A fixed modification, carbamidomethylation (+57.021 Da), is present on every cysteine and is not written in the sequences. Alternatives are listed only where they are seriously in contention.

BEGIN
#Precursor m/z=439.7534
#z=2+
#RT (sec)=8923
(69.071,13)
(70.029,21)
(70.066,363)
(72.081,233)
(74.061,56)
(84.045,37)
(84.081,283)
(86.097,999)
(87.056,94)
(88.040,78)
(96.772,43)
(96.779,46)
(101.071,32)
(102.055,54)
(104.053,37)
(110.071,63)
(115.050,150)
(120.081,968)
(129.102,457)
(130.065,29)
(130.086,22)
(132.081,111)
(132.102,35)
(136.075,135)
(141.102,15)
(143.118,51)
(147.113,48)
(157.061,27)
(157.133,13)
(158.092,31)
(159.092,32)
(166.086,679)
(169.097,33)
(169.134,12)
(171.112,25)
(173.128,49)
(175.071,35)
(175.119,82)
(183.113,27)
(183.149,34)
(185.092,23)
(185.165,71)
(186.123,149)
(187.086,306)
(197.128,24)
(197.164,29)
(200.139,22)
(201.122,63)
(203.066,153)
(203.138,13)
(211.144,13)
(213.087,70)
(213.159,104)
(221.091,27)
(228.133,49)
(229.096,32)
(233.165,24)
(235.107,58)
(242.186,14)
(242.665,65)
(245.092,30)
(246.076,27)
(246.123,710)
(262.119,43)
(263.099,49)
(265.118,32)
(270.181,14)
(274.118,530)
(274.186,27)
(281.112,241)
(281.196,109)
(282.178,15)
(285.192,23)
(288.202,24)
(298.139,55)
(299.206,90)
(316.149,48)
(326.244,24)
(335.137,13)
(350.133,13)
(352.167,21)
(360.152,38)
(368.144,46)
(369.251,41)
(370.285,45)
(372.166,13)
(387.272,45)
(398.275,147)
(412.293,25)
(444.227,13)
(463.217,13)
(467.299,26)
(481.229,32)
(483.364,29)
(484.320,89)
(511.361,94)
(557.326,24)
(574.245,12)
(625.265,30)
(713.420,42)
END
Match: GKLVLSDF, 99%
Mods: none
Molecular formula: C41H67N9O12
Error: +1.5 ppm
Bond coverage: 6 of 7
Neutral mass: 877.492 Da
Peptide ends: one end was not made by the enzyme
Residues whose order the peaks leave open: G1-K2
Labelled peaks: 72.081 (Imm-V) | 84.081 (Imm-K-NH3) | 86.097 (Imm-L/I) | 88.040 (Imm-D) | 120.081 (Imm-F) | 166.086 (y1) | 169.097 (b2-NH3) | 173.128 (internal-LS-CO) | 175.071 (internal-SD-CO) | 183.113 (internal-LS-H2O) | 185.165 (internal-LV-CO) | 186.123 (b2) | 201.122 (internal-LS) | 203.066 (internal-SD) | 213.159 (internal-LV) | 242.186 (internal-KL) | 263.099 (y2-H2O) | 281.112 (y2) | 281.196 (b3-H2O) | 282.178 (b3-NH3) | 298.139 (internal-LSD-H2O) | 299.206 (b3) | 316.149 (internal-LSD) | 326.244 (internal-LVL) | 350.133 (y3-H2O) | 368.144 (y3) | 398.275 (b4) | 463.217 (y4-H2O) | 481.229 (y4) | 483.364 (a5) | 511.361 (b5) | 713.420 (b7)

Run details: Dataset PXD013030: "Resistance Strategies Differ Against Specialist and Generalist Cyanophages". Recorded for this sample: organism: Synechococcus; treatment: cyanophage infection. The protease used was trypsin. Tandem mass spectra were obtained on Q Exactive by means of HCD fragmentation.